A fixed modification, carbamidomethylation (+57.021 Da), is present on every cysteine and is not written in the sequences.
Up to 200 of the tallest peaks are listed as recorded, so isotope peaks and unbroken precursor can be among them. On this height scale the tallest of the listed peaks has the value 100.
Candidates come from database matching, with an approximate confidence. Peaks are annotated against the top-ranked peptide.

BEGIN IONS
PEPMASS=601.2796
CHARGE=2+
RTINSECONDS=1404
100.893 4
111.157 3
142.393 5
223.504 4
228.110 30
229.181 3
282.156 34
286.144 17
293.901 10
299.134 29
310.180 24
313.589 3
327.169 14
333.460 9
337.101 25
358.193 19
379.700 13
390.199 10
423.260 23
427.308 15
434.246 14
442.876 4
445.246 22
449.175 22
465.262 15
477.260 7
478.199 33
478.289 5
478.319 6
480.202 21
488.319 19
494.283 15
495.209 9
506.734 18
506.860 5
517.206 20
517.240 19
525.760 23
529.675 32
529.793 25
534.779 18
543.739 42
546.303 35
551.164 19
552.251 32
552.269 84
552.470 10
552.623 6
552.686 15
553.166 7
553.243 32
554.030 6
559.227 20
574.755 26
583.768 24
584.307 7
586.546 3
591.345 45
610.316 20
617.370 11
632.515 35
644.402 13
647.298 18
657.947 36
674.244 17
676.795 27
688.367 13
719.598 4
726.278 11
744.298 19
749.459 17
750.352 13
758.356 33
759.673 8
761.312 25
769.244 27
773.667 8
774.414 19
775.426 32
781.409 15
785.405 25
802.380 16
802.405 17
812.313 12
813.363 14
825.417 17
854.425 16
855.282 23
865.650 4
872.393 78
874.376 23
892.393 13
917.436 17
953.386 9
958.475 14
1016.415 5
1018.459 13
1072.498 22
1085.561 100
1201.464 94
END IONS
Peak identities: y(2) +YK 310.180, y(3) +I 423.260, y(5) +PA 591.345, y(6) +S[Phospho] 758.356, y(7) +N 872.393, y(9) +TV 1072.498, b(8) 892.393, y(7)-H3PO4 774.414, b(8)-H2O 874.376
Assignment: ETVNS[Phospho]PAIYK
Match confidence: 90%
Modified residues: phosphorylation on S5
Molecular formula: C50H81N12O20P
Precursor error: +1.6 ppm
Share of listed intensity explained: 14%
Cleavages seen: 6 of 9
Protein: Probable U3 small nucleolar RNA-associated protein 11 (UTP11, Q9Y3A2)
Residues: 237-246
Order not shown by the fragments: T2-V3, P6-A7, Y9-K10

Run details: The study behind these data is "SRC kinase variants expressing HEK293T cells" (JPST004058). Origin (species): Homo sapiens. Recorded for this sample: strain: HEK293T; material: cell lysate; extract: TiO2 phosphopeptide enrichment. The proteins were cleaved with trypsin.